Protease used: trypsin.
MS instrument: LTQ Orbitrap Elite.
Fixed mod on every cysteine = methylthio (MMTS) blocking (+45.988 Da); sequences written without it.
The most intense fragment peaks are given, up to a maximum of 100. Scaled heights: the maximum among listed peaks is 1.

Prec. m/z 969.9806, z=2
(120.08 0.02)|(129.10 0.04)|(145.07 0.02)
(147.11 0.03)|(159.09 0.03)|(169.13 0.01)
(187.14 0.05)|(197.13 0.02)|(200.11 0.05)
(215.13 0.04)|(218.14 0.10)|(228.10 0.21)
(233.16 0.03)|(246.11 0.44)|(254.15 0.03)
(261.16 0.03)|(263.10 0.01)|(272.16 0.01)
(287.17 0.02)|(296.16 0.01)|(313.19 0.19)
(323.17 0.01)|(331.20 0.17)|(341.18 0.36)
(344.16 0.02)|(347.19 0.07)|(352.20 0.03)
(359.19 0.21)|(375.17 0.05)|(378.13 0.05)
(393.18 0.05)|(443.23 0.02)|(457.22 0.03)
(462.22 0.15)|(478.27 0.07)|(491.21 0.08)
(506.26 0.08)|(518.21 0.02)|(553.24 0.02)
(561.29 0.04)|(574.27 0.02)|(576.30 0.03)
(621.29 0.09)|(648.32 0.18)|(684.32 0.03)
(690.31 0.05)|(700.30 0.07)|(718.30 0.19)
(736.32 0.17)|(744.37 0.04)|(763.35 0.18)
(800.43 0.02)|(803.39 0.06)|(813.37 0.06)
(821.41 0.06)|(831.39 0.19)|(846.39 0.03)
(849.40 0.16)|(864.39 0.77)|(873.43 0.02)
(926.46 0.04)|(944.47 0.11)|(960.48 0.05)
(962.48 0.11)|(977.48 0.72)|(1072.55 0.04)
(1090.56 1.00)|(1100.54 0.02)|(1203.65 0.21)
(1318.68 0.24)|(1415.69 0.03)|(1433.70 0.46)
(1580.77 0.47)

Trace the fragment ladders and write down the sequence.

Precursor at m/z 969.9806 and 2+, hence neutral mass 1937.947 Da.

y ladder as read from the C-terminus, with water plus a proton (19.018) as the base:
y1 147.11: +128.09 = K
y3 347.19: +200.08 = possibly A + E (order not shown)
y4 462.22: +115.03 = D
y5 561.29: +99.07 = V
y6 648.32: +87.03 = S
y7 763.35: +115.03 = D
y8 864.39: +101.04 = T
y9 977.48: +113.09 = L/I
y10 1090.56: +113.08 = L/I
y11 1203.65: +113.09 = L/I
y12 1318.68: +115.03 = a gap consistent with D
y13 1433.70: +115.02 = D
y14 1580.77: +147.07 = F
Remainder from the last y ion to MH+: 358.18 = a stretch of undetermined residues

b series (read from the N-terminus; start 1.007, a proton):
b? 246.11: +245.10 = possibly M + N (order not shown)
b? 359.19: +113.08 = L/I
b? 506.26: +147.07 = F
b? 621.29: +115.03 = D
b? 736.32: +115.03 = a gap consistent with D
b? 849.40: +113.08 = L/I
b? 962.48: +113.08 = L/I

Sequence with mass gaps: (245.10 Da)LFD(115.03 Da)LLLTDSVD(200.08 Da)K. Read L as L or I.

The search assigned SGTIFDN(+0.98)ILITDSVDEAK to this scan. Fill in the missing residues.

SGT accounts for the 245.10 gap (calc. 245.101).
N(+0.98) accounts for the 115.03 gap (calc. 115.027).
EA accounts for the 200.08 gap (calc. 200.080).
Peptide mass: 1937.947 Da (calculated).

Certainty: very high, 99%
Fragment matches: 120.08 imm(F), 129.10 y1-H2O, 147.11 y1, 228.10 b3-H2O, 233.16 int(IF-CO), 246.11 b3, 254.15 int(GTI-H2O), 261.16 int(IF), 263.10 int(FD), 272.16 int(GTI), 331.20 a4, 341.18 b4-H2O, 347.19 y3, 359.19 b4, 378.13 int(FDN(+0.98)), 462.22 y4, 478.27 a5, 491.21 int(IFDN(+0.98)), 506.26 b5, 561.29 y5, 621.29 b6, 648.32 y6, 718.30 b7-H2O, 736.32 b7, 763.35 y7, 821.41 a8, 831.39 b8-H2O, 849.40 b8, 864.39 y8, 926.46 y17(2+), 944.47 b9-H2O, 962.48 b9, 977.48 y9, 1072.55 y10-H2O, 1090.56 y10, 1203.65 y11, 1318.68 y12, 1415.69 y13-H2O, 1433.70 y13, 1580.77 y14